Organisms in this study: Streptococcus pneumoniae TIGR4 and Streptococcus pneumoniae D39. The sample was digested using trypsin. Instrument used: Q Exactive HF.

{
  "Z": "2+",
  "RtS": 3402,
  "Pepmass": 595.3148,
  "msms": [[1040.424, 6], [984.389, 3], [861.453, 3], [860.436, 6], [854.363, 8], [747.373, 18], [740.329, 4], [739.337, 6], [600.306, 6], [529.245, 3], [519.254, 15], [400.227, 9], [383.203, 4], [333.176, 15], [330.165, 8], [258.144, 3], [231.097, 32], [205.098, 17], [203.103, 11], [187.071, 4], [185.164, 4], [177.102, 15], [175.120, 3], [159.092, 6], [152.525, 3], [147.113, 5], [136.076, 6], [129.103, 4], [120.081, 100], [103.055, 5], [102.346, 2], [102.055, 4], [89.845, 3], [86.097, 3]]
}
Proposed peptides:
1. TEVIFAEPQR	high, 99%
Elemental formula: C53H84N14O17; Matched intensity: 57%; Backbone bonds with an ion: 6 of 9; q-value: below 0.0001; From protein: tRNA-specific 2-thiouridylase MnmA (mnmA, Q97T38); Precursor neutral mass: 1188.615 Da; Order taken from the database: T1-E2, A6-E7, P8-Q9
Matched peaks: y1+ at 175.120, y3+ at 400.227, y5+ at 600.306, y6+ at 747.373, b2+ at 231.097, b3+ at 330.165, y3-NH3+ at 383.203, a2+ at 203.103, imm L/I at 86.097, imm E at 102.055, imm F at 120.081
Probably mixed in: FGEDGYWGEK (2+, m/z 594.25): y1+ at 147.113, b2+ at 205.098, y3+ at 333.176, y4+ at 519.254, y6+ at 739.337, y7+ at 854.363, y9+ at 1040.424